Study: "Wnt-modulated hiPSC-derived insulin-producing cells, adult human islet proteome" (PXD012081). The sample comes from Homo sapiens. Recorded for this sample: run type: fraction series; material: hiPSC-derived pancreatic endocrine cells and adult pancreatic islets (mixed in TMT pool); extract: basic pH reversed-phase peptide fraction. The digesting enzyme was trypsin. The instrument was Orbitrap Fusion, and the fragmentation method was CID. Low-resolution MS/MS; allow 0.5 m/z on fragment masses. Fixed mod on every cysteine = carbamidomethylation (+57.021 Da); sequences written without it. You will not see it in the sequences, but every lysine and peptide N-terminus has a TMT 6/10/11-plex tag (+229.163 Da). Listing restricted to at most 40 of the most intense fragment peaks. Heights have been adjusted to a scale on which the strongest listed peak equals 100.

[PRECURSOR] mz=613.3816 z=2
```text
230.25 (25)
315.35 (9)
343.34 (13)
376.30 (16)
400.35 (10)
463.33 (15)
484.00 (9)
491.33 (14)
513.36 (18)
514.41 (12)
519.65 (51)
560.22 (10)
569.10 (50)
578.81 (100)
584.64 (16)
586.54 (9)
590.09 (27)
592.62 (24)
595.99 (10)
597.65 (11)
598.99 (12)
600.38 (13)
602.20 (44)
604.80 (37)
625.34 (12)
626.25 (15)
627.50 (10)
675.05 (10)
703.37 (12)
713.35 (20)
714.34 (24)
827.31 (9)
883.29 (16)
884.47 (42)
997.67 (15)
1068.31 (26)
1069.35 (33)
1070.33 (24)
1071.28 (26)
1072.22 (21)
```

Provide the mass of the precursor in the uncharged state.
The calculation (m/z − 1.00728) × 2 returns 1224.749 Da.

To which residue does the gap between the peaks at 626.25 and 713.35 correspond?
They sit 87.10 apart, and that matches serine (S) (residue mass 87.03).

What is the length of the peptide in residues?
It has 7 residues.

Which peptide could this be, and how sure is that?
LGLSYSK
Estimated probability: 99%

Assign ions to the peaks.
604.80 parent-H2O++; 713.35 y4; 513.36 b3; 376.30 y1; 883.29 y6; 626.25 y3; 463.33 y2; 343.34 b1; 600.38 b4; 400.35 b2; 315.35 a1

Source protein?
BLOC-2 complex member HPS6 (HPS6, Q86YV9), residues 233 to 239.

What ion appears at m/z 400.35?
The ion observed at m/z 400.35 is b2. It represents the first 2 residues (LG), charge 1+.

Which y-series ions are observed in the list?
y1, y2, y3, y4 and y6.

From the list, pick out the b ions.
b1, b2, b3 and b4.